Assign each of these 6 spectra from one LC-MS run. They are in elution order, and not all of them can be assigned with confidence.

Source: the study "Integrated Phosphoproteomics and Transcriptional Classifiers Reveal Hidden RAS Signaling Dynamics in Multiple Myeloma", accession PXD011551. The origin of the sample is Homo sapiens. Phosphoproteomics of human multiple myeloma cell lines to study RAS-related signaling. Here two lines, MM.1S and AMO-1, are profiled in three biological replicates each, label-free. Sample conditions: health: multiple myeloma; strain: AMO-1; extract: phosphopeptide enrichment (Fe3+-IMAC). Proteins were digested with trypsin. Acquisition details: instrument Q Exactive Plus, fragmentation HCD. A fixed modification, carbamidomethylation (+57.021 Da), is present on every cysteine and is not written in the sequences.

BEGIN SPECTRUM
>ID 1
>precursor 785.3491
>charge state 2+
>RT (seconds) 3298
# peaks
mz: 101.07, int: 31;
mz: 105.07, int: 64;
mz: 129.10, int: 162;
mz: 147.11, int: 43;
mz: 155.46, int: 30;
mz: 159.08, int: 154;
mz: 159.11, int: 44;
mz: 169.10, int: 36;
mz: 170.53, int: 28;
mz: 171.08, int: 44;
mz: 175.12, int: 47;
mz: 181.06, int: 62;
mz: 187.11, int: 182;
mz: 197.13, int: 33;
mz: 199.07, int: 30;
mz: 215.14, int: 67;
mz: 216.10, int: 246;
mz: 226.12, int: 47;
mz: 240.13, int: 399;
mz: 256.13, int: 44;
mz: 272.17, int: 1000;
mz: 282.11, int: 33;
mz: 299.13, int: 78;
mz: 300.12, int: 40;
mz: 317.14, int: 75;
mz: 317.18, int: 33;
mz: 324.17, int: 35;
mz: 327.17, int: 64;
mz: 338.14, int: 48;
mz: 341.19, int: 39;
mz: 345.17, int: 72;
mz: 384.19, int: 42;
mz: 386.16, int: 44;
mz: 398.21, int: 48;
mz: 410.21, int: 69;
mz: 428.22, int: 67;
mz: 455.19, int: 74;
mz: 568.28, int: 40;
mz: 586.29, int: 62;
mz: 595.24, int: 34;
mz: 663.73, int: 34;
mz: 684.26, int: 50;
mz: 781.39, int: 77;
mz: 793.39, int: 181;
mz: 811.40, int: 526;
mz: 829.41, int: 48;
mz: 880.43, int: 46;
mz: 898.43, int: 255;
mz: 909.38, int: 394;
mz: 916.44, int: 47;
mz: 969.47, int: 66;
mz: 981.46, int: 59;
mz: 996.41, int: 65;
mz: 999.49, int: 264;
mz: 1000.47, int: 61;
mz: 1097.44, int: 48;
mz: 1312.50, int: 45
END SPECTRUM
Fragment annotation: 175.12 = y1, 272.17 = y2, 684.26 = y6, 909.38 = y8, 455.19 = y8^2+, 996.41 = y9, 159.08 = b2, 345.17 = b4, 341.19 = y3-98, 428.22 = y4-98, 586.29 = y6-98, 811.40 = y8-98, 898.43 = y9-98, 999.49 = y10-98, 240.13 = b3-18, 327.17 = b4-18, 317.18 = a4, 159.11 = internal SV-28, 169.10 = internal SV-18, 187.11 = internal SV, 216.10 = internal SQ, 226.12 = internal PQ, 299.13 = internal SQT-18, 317.14 = internal SQT, 384.19 = internal PQSA, 101.07 = Imm-Q
Sequence: ASVSQTSPQSASS(ph)PR
Conf.: high
Alternatives: none
Species: Homo sapiens

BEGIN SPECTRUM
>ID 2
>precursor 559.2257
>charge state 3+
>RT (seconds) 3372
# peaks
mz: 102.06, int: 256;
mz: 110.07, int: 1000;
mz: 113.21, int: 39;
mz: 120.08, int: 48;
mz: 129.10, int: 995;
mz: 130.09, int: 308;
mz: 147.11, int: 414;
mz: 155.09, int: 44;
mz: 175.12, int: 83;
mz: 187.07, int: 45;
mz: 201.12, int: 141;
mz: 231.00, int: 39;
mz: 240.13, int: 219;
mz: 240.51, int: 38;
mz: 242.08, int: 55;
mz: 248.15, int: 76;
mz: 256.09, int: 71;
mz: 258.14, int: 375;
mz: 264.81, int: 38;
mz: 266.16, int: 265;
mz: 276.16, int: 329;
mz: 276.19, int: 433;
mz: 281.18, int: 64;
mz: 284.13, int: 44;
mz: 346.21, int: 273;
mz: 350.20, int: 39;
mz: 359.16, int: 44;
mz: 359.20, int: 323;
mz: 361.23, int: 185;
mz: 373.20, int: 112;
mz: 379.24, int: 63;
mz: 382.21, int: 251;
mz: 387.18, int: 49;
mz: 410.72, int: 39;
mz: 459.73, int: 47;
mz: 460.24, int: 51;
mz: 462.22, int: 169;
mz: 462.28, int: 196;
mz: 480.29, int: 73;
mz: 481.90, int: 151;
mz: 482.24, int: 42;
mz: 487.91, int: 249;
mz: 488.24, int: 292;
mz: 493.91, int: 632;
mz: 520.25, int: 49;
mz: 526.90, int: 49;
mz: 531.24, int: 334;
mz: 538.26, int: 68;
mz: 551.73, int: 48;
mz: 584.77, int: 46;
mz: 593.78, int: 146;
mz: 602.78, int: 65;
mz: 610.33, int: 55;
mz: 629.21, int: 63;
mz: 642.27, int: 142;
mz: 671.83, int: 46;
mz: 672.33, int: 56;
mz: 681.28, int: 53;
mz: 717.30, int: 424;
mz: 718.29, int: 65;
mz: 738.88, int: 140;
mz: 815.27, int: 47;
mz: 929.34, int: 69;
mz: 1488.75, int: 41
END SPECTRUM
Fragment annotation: 147.11 = y1, 276.16 = y2, 462.22 = y4, 629.21 = y5, 815.27 = y7, 266.16 = b2, 379.24 = b3, 480.29 = b4, 129.10 = y1-18, 130.09 = y1-17, 258.14 = y2-18, 387.18 = y3-18, 531.24 = y5-98, 717.30 = y7-98, 248.15 = b2-18, 361.23 = b3-18, 462.28 = b4-18, 281.18 = b5-18^2+, 382.21 = b7-98^2+, 410.72 = b8-98^2+, 187.07 = internal GE, 201.12 = internal TV, 102.06 = Imm-E, 110.07 = Imm-H
Sequence: HKLTVS(ph)DGES(ph)GEEK
Conf.: moderate
Alternatives: HKLT(ph)VSDGES(ph)GEEK - very low
These differ only in where the modification sits.
Species: Homo sapiens

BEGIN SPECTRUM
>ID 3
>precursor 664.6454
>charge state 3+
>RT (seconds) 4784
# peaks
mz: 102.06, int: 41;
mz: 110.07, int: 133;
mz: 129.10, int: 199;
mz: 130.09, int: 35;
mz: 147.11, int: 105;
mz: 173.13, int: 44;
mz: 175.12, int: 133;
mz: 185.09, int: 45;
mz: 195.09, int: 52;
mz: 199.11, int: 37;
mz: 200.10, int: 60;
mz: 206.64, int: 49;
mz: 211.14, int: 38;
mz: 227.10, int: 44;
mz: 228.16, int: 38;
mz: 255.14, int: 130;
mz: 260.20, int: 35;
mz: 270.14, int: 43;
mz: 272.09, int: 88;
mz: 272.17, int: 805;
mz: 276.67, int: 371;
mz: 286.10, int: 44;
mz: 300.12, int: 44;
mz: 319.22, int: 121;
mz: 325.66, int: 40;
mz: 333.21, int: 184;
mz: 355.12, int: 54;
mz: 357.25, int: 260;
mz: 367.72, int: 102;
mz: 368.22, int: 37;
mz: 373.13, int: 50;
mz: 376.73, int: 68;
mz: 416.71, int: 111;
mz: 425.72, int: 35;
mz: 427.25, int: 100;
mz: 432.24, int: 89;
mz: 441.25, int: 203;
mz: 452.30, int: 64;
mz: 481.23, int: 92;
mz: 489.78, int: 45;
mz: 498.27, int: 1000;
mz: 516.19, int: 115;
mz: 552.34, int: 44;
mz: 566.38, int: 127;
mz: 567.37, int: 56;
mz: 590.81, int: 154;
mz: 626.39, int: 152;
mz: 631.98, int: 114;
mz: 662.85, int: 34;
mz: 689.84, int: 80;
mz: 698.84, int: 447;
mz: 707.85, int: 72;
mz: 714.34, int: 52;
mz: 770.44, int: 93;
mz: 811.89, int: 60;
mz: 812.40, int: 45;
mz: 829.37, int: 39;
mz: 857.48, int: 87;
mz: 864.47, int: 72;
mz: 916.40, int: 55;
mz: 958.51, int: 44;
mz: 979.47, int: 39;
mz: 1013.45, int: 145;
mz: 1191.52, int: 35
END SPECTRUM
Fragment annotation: 175.12 = y1, 272.17 = y2, 498.27 = y4, 714.34 = y6, 829.37 = y7, 916.40 = y8, 1013.45 = y9, 206.64 = b3^2+, 325.66 = b5^2+, 425.72 = b7^2+, 979.47 = b8, 255.14 = y2-17, 552.34 = b5-98, 276.67 = b5-98^2+, 333.21 = b6-98^2+, 376.73 = b7-98^2+, 416.71 = b7-18^2+, 441.25 = b8-98^2+, 489.78 = b9-98^2+, 590.81 = b11-98^2+, 698.84 = b13-98^2+, 811.89 = b15-98^2+, 631.98 = precursor-98^3+, 185.09 = internal PS, 199.11 = internal EP-28, 227.10 = internal EP, 300.12 = internal PSD, 516.19 = internal PSDTD, 102.06 = Imm-E
Sequence: VRRAS(ph)ISEPSDTDPEPR
Conf.: very high
Alternatives: none
Species: Homo sapiens

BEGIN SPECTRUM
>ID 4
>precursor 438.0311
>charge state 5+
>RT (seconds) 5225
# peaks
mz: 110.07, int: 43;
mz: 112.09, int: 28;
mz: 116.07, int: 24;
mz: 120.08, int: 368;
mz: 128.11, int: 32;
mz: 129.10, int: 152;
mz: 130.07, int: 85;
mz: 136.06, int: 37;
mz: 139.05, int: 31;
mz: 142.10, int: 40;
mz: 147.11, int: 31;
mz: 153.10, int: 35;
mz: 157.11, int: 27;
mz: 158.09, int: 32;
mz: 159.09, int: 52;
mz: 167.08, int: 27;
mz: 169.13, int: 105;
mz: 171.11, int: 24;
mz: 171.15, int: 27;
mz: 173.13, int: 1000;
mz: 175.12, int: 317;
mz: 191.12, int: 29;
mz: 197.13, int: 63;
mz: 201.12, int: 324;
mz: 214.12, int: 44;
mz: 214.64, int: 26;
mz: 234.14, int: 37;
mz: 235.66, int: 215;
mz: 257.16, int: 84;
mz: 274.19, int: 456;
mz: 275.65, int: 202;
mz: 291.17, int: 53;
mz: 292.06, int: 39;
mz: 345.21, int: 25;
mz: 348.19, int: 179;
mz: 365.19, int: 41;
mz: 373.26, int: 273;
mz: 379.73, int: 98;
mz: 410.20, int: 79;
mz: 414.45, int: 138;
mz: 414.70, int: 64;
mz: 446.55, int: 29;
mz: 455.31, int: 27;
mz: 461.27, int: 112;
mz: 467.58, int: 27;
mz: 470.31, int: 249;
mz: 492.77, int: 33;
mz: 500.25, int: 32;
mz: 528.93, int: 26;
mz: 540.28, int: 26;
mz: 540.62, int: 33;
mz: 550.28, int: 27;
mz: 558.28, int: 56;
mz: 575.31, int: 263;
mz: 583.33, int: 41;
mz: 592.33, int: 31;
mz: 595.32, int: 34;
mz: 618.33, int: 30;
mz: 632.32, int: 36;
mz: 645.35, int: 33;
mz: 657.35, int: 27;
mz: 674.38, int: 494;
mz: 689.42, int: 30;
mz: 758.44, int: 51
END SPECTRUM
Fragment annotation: 175.12 = y1, 274.19 = y2, 373.26 = y3, 470.31 = y4, 235.66 = y4^2+, 171.11 = b2, 455.31 = b4, 689.42 = b6, 345.21 = b6^2+, 157.11 = y1-18, 158.09 = y1-17, 257.16 = y2-17, 153.10 = b2-18, 758.44 = b7-98, 379.73 = b7-98^2+, 492.77 = b9-98^2+, 592.33 = b11-98^2+, 632.32 = b11-18^2+, 110.07 = Imm-H, 112.09 = Imm-R-17, 120.08 = Imm-F
Sequence: LGKRPHS(ph)PEKAFSSNPVVR
Conf.: very high
Alternatives: none
Species: Homo sapiens

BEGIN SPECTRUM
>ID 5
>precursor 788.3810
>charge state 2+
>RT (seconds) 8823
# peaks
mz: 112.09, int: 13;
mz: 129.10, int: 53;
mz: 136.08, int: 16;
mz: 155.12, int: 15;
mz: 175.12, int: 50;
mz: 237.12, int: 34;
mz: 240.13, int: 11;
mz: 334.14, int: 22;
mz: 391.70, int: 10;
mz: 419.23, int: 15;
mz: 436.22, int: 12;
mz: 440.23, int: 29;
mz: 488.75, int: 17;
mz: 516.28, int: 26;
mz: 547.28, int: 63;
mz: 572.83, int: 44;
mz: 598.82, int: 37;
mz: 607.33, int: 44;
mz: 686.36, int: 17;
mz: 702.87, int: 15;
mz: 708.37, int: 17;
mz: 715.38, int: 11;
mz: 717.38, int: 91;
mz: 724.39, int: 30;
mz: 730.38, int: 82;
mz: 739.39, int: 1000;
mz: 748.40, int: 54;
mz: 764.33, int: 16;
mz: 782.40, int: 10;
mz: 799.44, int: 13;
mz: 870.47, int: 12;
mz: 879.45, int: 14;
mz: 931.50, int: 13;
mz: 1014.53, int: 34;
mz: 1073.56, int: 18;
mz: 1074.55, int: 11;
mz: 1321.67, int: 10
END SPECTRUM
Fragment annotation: 175.12 = y1, 547.28 = y5, 516.28 = y10^2+, 572.83 = y11^2+, 686.36 = y6-17, 799.44 = y7-17, 870.47 = y8-17, 1014.53 = y10-17, 607.33 = y12-98^2+, 334.14 = b3-98, 931.50 = b9-98, 237.12 = a2, 739.39 = precursor-98^2+, 112.09 = Imm-R-17, 136.08 = Imm-Y
Sequence: TYS(ph)LGSALRPSTSR
Conf.: high
Alternatives: none
Species: Homo sapiens

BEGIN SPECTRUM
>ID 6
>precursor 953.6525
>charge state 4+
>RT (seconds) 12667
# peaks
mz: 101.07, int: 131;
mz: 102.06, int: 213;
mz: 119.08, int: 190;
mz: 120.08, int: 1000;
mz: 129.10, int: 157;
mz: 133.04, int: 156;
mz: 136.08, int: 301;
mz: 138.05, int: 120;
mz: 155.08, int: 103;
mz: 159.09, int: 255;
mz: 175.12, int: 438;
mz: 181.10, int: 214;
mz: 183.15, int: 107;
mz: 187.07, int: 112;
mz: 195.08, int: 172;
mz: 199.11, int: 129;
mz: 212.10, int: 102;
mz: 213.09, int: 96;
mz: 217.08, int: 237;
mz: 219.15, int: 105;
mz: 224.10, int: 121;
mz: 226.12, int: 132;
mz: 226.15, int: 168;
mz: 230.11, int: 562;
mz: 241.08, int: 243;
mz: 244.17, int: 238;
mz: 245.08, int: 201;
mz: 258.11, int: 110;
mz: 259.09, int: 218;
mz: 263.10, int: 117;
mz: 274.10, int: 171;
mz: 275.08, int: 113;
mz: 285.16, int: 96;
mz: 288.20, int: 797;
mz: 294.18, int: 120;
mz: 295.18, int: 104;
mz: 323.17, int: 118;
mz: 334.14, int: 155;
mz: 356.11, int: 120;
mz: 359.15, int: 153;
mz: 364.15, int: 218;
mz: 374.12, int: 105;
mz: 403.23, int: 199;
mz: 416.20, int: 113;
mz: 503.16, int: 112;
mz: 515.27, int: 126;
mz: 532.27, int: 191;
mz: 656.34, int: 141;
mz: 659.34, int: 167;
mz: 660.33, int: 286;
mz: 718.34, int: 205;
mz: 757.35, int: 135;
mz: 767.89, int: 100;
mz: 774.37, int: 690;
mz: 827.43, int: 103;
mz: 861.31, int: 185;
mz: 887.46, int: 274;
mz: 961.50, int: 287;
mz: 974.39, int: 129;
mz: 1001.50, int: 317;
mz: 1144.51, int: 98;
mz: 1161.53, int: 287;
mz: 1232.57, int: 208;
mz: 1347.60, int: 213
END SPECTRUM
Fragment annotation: 175.12 = y1, 288.20 = y2, 403.23 = y3, 532.27 = y4, 660.33 = y5, 774.37 = y6, 887.46 = y7, 1001.50 = y8, 1161.53 = y9, 1232.57 = y10, 1347.60 = y11, 230.11 = b2, 359.15 = b3, 861.31 = b7, 974.39 = b8, 757.35 = y6-17, 1144.51 = y9-17, 212.10 = b2-18, 213.09 = b2-17, 155.08 = internal PG, 187.07 = internal DA, 217.08 = internal SE, 241.08 = internal EE-18, 245.08 = internal ED, 258.11 = internal QE, 259.09 = internal EE, 263.10 = internal FD, 274.10 = internal SDA, 275.08 = internal CN, 334.14 = internal DAF, 356.11 = internal EDE-18, 364.15 = internal SEF, 374.12 = internal EDE, 503.16 = internal EDEE, 101.07 = Imm-Q, 102.06 = Imm-E, 120.08 = Imm-F, 133.04 = Imm-C(cam)
Sequence: TQEDEEEISTS(ph)PGVSEFVSDAFDACNLNQEDLR
Conf.: low
Alternatives: TQEDEEEISTSPGVS(ph)EFVSDAFDACNLNQEDLR - very low; TQEDEEEIS(ph)TSPGVSEFVSDAFDACNLNQEDLR - very low; TQEDEEEIST(ph)SPGVSEFVSDAFDACNLNQEDLR - very low
These differ only in where the modification sits.
Species: Homo sapiens